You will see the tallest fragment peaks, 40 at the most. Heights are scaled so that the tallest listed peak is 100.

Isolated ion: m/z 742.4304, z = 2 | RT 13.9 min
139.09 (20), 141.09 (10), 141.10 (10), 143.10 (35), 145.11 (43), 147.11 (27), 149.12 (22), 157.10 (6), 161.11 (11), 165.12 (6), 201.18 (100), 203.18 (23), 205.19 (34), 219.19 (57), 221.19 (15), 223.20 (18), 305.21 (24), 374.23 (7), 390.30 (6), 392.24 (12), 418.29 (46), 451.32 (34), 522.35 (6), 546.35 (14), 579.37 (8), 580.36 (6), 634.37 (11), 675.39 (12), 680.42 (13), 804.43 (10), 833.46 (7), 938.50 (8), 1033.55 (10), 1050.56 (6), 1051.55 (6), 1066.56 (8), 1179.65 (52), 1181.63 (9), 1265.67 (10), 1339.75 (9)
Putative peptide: [iTRAQ8plex]-LQEETGAK[iTRAQ8plex]
Match confidence: confident
Modifications: an iTRAQ 8-plex tag on the N-terminus and an iTRAQ 8-plex tag on K8
Error: -2.8 ppm
Share of listed intensity explained: 26%
Backbone bonds with an ion: 7 of 7
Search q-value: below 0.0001
Identified fragments:
tag ion	305.21
a1+	390.30
b1+	418.29
y1+	451.32
y2+	522.35
b2+	546.35
y3+	579.37
b3+	675.39
y4+	680.42
b4+	804.43
y6+	938.50
b7+	1033.55
y7+	1066.56

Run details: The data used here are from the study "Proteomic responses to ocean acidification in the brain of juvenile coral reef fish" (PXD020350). The origin of the sample is Acanthochromis polyacanthus. The sample: material: whole brain; time: juvenile, 5 weeks old; extract: protein, tryptic peptides, SCX fractionated; mixed channels: control and elevated CO2 (short-term, long-term, inter-generational) for sensitive and tolerant parental phenotypes. The digestion used trypsin. Mass spectrometer used: Q Exactive HF.